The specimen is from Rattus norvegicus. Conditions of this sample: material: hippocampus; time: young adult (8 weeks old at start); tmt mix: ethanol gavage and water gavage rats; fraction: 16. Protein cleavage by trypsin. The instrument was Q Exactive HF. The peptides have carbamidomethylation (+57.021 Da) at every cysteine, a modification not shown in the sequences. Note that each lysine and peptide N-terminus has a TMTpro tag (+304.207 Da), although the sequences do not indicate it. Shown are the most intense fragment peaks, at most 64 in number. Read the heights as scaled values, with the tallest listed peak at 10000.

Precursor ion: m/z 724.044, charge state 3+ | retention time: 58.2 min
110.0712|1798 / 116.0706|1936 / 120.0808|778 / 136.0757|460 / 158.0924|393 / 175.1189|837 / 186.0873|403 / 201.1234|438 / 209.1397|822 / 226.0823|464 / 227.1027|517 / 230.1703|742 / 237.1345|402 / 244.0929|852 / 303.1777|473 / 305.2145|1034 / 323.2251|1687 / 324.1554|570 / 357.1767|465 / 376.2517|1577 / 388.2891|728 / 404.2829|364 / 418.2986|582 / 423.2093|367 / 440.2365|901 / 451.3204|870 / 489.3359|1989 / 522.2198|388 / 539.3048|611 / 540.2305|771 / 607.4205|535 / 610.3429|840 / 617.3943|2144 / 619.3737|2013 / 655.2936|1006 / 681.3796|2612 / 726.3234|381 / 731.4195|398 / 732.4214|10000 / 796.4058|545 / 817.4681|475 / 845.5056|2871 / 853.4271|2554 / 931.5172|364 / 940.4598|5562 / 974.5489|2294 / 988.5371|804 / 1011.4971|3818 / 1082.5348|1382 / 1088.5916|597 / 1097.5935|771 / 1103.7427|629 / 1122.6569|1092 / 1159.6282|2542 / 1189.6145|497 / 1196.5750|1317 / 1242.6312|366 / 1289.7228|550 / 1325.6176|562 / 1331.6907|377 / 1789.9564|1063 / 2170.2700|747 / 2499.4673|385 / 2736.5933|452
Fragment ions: 175.12 -> y1 +R | 303.18 -> y2 +Q | 440.24 -> y3 +H | 539.30 -> y4 +V | 610.34 -> y5 +A | 681.38 -> y6 +A | 796.41 -> y7 +D | 853.43 -> y8 +G | 940.46 -> y9 +S | 1011.50 -> y10 +A | 1082.53 -> y11 +A | 1196.58 -> y12 +N | 1325.62 -> y13 +E | 376.25 -> b1 +A | 489.34 -> b2 +L | 617.39 -> b3 +Q | 732.42 -> b4 +D | 845.51 -> b5 +L | 974.55 -> b6 +E | 1088.59 -> b7 +N | 1159.63 -> b8 +A | 158.09 -> y1-NH3 | 423.21 -> y3-NH3 | 186.09 -> int(NA) | 209.14 -> int(VH-CO) | 237.13 -> int(VH) | 244.09 -> int(QD) | 357.18 -> int(LQD) | 110.07 -> imm H | 305.21 -> tag ion
Possible identities: {"ALQDLENAASGDAAVHQR": 0.99}
Modifications: only the fixed ones | Intensity explained: 68% | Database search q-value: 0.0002 | Protein: Regulation of nuclear pre-mRNA domain-containing protein 1A (RGD1307374_predicted, A6J2K6) | Organism: Rattus norvegicus | Order not shown by the fragments: none
Probable co-eluting peptide: LGGSPTNGNSAAPSPPESEP, 3+, precursor 724.02. Ions: 116.07 -> y1 | 619.37 -> b4 | 655.29 -> y6 | 931.52 -> b7 | 988.54 -> b8 | 1189.61 -> b10 | 1331.69 -> b12